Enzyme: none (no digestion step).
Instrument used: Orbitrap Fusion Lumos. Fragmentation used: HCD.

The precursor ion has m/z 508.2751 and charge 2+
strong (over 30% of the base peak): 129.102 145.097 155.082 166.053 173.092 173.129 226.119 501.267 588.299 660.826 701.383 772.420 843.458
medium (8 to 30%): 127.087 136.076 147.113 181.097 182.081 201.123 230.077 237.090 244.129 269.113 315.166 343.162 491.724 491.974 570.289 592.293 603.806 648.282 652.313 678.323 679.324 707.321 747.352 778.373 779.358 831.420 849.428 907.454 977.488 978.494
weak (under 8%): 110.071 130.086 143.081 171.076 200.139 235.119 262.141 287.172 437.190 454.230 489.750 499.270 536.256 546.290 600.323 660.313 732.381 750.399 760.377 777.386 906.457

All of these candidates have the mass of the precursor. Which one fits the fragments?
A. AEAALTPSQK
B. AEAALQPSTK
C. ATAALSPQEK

Answer: C
Matched b and y ion counts: 2 for A, 2 for B and 9 for C.

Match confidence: secure, 99%
Annotation: 129.10 = y1-H2O, 130.09 = y1-NH3, 143.08 = internal AA, 145.10 = a2, 147.11 = y1, 155.08 = b2-H2O, 173.09 = b2, 173.13 = internal LS-CO, 201.12 = internal LS, 226.12 = b3-H2O, 244.13 = b3, 287.17 = a4, 315.17 = b4, 499.27 = prec-H2O++, 501.27 = y4, 570.29 = y5-H2O, 588.30 = y5, 701.38 = y6, 772.42 = y7, 843.46 = y8